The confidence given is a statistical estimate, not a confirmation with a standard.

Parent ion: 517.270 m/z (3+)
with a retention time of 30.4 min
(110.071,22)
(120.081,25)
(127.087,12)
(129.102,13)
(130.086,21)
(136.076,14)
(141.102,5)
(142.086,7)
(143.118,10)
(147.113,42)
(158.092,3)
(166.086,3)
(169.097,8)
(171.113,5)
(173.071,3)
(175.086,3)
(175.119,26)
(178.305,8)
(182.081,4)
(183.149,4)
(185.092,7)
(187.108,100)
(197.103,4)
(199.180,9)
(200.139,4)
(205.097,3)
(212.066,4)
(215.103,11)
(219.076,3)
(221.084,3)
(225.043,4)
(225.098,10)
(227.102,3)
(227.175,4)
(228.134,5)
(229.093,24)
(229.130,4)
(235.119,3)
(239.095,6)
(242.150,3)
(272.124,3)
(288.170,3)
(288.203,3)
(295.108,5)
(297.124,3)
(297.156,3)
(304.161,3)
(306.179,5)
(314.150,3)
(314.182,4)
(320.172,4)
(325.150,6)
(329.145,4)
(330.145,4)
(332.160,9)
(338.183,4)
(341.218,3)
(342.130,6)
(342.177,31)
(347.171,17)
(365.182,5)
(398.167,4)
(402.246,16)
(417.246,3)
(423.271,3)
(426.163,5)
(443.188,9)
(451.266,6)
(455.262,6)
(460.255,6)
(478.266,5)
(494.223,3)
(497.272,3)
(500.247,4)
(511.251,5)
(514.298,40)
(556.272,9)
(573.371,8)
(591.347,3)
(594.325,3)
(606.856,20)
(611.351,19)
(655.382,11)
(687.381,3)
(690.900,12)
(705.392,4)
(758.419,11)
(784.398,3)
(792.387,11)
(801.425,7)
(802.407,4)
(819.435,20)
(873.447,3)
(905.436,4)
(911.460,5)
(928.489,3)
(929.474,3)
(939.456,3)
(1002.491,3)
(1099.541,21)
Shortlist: {"ILSHPEDFPPIER": "99%"}
Molecular formula: C71H108N18O21
Monoisotopic mass: 1548.7936 Da
Backbone bonds with an ion: 10 of 12
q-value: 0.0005
Protein: NADH dehydrogenase [ubiquinone] 1 subunit C2 (O3P69_017206, A0AAW0TZ57)
Residues: 95-107
Species: Scylla paramamosain
Measured neutral mass: 1548.788 Da
Termini: one end was not made by the enzyme
Residues the ladder does not order: S3-H4
Peak labels: {"175.119": "y1", "304.161": "y2", "417.246": "y3", "514.298": "y4", "611.351": "y5", "306.179": "y5++", "758.419": "y6", "873.447": "y7", "1002.491": "y8", "1099.541": "y9", "227.175": "b2", "451.266": "b4", "792.387": "b7", "939.456": "b8", "158.092": "y1-NH3", "497.272": "y4-NH3", "594.325": "y5-NH3", "199.180": "a2", "423.271": "a4", "911.460": "a8", "320.172": "internal LSH-H2O", "338.183": "internal LSH", "342.130": "internal PED", "455.262": "internal FPPI", "110.071": "immonium H", "120.081": "immonium F"}

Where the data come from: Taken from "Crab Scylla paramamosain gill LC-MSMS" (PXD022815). Source organism: Scylla paramamosain. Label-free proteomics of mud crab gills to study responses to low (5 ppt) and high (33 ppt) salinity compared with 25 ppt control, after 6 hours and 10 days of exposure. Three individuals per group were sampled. Protease: trypsin. Fragmentation: HCD; instrument: Orbitrap Fusion Lumos.